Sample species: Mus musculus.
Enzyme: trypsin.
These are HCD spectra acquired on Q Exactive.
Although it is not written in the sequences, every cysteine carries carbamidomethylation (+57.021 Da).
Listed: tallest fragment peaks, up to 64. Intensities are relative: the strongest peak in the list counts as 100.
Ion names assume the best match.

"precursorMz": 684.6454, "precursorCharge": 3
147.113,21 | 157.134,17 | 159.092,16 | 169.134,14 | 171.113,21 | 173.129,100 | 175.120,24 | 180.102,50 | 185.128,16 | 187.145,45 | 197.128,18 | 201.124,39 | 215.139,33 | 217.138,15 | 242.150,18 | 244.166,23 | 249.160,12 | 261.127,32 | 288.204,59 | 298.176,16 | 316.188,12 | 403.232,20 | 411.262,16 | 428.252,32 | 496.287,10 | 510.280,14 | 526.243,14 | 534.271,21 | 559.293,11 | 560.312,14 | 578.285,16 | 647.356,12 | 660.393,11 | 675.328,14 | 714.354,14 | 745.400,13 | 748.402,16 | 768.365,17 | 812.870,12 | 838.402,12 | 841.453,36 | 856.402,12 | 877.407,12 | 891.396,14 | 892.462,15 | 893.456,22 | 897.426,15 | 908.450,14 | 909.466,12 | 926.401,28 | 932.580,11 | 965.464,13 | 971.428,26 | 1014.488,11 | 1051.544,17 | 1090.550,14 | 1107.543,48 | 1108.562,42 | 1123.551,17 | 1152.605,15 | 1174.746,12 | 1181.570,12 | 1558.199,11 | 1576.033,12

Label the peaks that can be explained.
| m/z | ion |
|---|---|
| 175.120 | y1 |
| 288.204 | y2 |
| 403.232 | y3 |
| 534.271 | y4 |
| 647.356 | y5 |
| 748.402 | y6 |
| 908.450 | y7 |
| 965.464 | y8 |
| 926.401 | y16++ |
| 201.124 | b2 |
| 891.396 | y7-NH3 |
| 173.129 | a2 |
| 244.166 | a3 |

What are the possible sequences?
TVAESHEGEFGCTLMDLR
Estimated confidence: high

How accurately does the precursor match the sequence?
The deviation from the calculated m/z of 684.6436 is +2.7 ppm.